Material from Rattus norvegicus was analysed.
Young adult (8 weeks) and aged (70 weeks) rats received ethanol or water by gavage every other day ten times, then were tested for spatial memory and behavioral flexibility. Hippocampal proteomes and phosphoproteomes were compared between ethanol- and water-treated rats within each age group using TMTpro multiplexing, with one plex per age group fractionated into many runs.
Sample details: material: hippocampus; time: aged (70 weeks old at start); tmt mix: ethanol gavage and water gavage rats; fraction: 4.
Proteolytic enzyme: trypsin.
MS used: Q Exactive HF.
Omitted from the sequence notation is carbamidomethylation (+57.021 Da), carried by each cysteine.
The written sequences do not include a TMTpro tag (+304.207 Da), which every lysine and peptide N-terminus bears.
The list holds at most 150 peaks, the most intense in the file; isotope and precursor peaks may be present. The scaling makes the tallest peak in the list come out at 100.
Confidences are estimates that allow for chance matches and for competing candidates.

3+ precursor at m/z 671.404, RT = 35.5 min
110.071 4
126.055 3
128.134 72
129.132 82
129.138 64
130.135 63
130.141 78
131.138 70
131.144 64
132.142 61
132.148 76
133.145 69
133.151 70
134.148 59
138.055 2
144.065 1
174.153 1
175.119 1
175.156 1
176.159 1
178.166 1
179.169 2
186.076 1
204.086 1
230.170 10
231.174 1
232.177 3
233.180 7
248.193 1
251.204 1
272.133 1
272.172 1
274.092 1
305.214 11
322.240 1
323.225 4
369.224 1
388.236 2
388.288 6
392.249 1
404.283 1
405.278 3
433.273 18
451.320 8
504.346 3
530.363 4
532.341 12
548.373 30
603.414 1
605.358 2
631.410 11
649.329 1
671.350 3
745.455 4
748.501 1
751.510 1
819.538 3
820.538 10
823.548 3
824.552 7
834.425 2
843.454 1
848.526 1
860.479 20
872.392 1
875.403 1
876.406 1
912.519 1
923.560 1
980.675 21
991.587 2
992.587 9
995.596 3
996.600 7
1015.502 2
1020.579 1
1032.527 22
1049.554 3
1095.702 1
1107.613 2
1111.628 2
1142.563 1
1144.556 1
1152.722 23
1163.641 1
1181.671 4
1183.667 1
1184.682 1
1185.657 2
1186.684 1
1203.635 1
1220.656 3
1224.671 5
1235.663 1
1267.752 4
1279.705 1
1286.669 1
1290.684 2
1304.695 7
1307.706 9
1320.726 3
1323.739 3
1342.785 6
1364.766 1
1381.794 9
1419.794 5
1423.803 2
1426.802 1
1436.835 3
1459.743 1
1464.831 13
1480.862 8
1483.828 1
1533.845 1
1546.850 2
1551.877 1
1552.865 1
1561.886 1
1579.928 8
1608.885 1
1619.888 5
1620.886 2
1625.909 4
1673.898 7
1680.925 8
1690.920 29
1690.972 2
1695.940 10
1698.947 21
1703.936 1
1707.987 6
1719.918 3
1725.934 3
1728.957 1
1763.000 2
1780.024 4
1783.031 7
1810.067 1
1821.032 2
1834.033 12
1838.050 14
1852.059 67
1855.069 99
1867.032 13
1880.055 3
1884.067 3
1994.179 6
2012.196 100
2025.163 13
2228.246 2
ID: QVVNDGDKPK (99%)
Formula: C70[13C]21H153N17[15N]6O26 | Calculated mass: 2011.1884 Da | Share of listed intensity explained: 68% | From protein: Heat shock 70 kDa protein 1B (Hspa1b, P0DMW1) | Termini: one end was not made by the enzyme | Order not shown by the fragments: none
What each peak is: 128.134 = tag reporter; 129.132 = tag reporter; 129.138 = tag reporter; 130.135 = tag reporter; 130.141 = tag reporter; 131.138 = tag reporter; 131.144 = tag reporter; 132.142 = tag reporter; 132.148 = tag reporter; 133.145 = tag reporter; 133.151 = tag reporter; 134.148 = tag reporter; 305.214 = cleaved tag; 405.278 = a1; 433.273 = b1; 451.320 = y1; 504.346 = a2; 530.363 = y2-18; 532.341 = b2; 548.373 = y2; 603.414 = a3; 605.358 = int(GDK); 631.410 = b3; 745.455 = b4; 843.454 = b5-17; 860.479 = b5; 980.675 = y3; 1015.502 = b7-17; 1032.527 = b7; 1095.702 = y4; 1152.722 = y5; 1267.752 = y6; 1364.766 = y7-17; 1381.794 = y7; 1436.835 = a8; 1464.831 = b8; 1480.862 = y8; 1561.886 = b9; 1579.928 = y9; 2012.196 = precursor